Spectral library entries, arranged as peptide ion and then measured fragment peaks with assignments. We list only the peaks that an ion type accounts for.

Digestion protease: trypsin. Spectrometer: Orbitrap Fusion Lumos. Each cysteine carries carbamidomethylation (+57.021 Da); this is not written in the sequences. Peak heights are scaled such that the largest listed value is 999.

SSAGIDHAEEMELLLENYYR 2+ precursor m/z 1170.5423
110.071	349	H immonium
175.119	349	y1
181.108	75	internal HA-CO
209.103	173	internal HA
225.098	145	internal DH-CO
228.097	142	b3-H2O
253.093	266	internal DH
285.118	124	b4-H2O
303.129	405	b4
321.156	65	y2-NH3
324.130	128	internal DHA
338.183	122	y2
357.175	184	internal LEN
453.172	60	internal DHAE
501.241	147	y3
531.242	67	b6
598.262	136	y4-NH3
615.285	577	y4
640.304	377	a7
650.290	73	b7-H2O
668.300	484	b7
711.336	186	a8
721.326	100	b8-H2O
727.291	74	y5-NH3
739.332	344	b8
744.332	381	y5
840.375	125	y6-NH3
857.412	605	y6
868.378	237	b9
905.433	129	y14 2+
970.498	503	y7
997.419	265	b10
1047.986	74	y17 2+
1083.582	561	y8
1128.462	114	b11
1162.035	148	parent-NH3 2+
1212.619	458	y9
1257.503	225	b12
1343.661	580	y10
1370.594	187	b13
1455.676	73	y11-NH3
1472.699	523	y11
1583.747	84	y12-H2O
1601.746	726	y12
1672.783	999	y13
1809.851	78	y14
Confidence in the match: high

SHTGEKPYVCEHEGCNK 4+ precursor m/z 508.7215
102.054	82	E immonium
110.071	348	H immonium
129.102	879	y1-H2O
130.085	107	y1-NH3
147.112	131	y1
197.104	148	a2
225.098	999	b2
233.128	148	internal PY-CO
261.122	261	internal PY
261.156	132	y2
326.145	118	b3
464.860	277	y11 3+
478.207	168	y4
494.199	138	b5-H2O
504.220	148	parent-H2O 4+
512.210	134	b5
517.196	154	y8 2+
607.250	197	y5
1033.371	167	y8
1132.440	189	y9
1295.515	450	y10
1392.564	937	y11
1807.776	575	y15
Confidence in the match: high

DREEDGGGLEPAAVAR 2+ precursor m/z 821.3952
175.119	37	y1
255.108	21	b2-NH3
584.350	71	y6
645.246	84	b5
812.388	12	parent-H2O 2+
929.390	11	b9
997.541	121	y11
1030.439	16	a10
1058.436	42	b10
1112.569	17	y12
1241.620	14	y13
1297.565	15	b13
1370.654	10	y14
1509.727	17	y15-NH3
1526.751	147	y15
1641.778	999	parent
Confidence in the match: high